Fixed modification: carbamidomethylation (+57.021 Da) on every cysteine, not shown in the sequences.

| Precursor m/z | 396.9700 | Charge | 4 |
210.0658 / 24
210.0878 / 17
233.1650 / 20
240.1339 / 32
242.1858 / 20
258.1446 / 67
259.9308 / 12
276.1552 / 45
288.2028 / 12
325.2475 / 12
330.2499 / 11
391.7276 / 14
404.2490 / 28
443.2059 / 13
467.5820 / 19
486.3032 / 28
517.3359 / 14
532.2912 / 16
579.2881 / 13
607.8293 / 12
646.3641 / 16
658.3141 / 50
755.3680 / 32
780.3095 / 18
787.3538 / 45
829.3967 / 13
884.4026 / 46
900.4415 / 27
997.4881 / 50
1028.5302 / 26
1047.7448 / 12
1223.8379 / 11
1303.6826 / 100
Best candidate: IAPADRLSDELKEK - 0.90
Modified residues: none | Chemical formula: C68H117N19O24 | Monoisotopic mass: 1583.8519 Da | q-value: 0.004
Fragment assignments: APA internal 240.1339 | y2-H2O 258.1446 | y2 276.1552 | y3 404.2490 | y12^3+ 467.5820 | y4 517.3359 | y11 1303.6826

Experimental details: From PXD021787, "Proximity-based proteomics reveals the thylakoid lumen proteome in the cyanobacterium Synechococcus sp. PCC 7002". The study covers Synechococcus sp. and Picosynechococcus sp. PCC 7002. Sample details: strain: PCC 7002; material: cells; medium: A+ medium, 37 °C, continuous light; treatment: biotin-phenol 2.5 mM 30 min then H2O2 10 mM 1 min (APEX2 labelling); extract: streptavidin enrichment of biotinylated proteins, on-bead trypsin digest. Protease used: trypsin. Measured on Q Exactive HF-X. Fragments with a clear isotope pattern were recalculated as singly charged ions.